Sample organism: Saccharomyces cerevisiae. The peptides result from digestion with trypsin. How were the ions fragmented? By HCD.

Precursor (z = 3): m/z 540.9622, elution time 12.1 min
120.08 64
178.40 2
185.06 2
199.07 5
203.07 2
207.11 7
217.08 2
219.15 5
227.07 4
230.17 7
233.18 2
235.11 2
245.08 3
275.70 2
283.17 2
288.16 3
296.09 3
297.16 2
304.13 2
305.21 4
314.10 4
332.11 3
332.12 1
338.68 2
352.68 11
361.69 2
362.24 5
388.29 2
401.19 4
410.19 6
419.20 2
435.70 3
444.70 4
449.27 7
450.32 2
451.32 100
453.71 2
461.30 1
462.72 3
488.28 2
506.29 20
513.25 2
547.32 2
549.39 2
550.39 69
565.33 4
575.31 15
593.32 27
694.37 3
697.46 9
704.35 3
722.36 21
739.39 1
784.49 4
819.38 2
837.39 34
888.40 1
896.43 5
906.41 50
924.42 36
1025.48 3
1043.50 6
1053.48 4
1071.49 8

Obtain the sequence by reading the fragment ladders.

With a charge of 3+, the precursor at m/z 540.9622 amounts to 1619.865 Da as a neutral molecule.

y-ion series, C-terminus onward, starting at 19.018 (water plus a proton):
y1 451.32: +432.30 = K(+304.21)
y2 550.39: +99.07 = V
y3 697.46: +147.07 = F
y4 784.49: +87.03 = S
Interval from the last y ion to the full peptide (MH+): 836.38 = unidentified residues

b series | from N-terminus | start H+ (1.007):
b1 362.24: +361.23 = G with the terminal +304.21
b2 449.27: +87.03 = S
b3 506.29: +57.02 = G
b4 593.32: +87.03 = S
b5 722.36: +129.04 = E
b6 837.39: +115.03 = D
b7 924.42: +87.03 = S
b8 1071.49: +147.07 = F
Last b ion to whole peptide (MH+, less water): 531.37 = a gap that may be K(+304.21) + V (this step gives no order)

So the match is (tmtpro)-GSGSEDSFVK(tmtpro), and its mass works out to 1619.865 Da.

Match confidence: 0.99
Ion assignments:
- y1, 451.32
- y2, 550.39
- y2++, 275.70
- y3, 697.46
- y4, 784.49
- b1, 362.24
- b2, 449.27
- b3, 506.29
- b4, 593.32
- b5, 722.36
- b6, 837.39
- b7, 924.42
- b8, 1071.49
- b3-H2O, 488.28
- b4-H2O, 575.31
- b5-H2O, 704.35
- b6-H2O, 819.38
- b7-H2O, 906.41
- b8-H2O, 1053.48
- a4, 565.33
- a5, 694.37
- a7, 896.43
- a8, 1043.50
- DS-H2O internal, 185.06
- SE-H2O internal, 199.07
- DS internal, 203.07
- SF-CO internal, 207.11
- SE internal, 217.08
- ED-H2O internal, 227.07
- SF internal, 235.11
- ED internal, 245.08
- SED-H2O internal, 314.10
- SED internal, 332.11
- immonium F, 120.08
- cleaved tag, 305.21